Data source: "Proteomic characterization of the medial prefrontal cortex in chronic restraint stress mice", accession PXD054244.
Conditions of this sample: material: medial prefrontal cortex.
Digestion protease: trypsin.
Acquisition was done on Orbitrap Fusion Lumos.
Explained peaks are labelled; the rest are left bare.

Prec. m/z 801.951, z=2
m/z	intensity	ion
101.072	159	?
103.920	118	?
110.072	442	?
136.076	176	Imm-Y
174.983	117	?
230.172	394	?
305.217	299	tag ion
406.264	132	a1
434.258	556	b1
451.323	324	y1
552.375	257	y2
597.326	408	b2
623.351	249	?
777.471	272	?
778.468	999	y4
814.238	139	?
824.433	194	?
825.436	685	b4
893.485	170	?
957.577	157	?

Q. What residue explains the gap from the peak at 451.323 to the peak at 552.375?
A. Here the gap is 101.052, a match for threonine (T) with its residue mass of 101.048.

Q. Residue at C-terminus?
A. That is lysine (K).

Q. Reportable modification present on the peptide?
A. Yes. Mods: a TMTpro tag on the N-terminus and a TMTpro tag on K8.

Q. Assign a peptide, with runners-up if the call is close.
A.
* [TMTpro]-EYIDPETK[TMTpro] (0.99)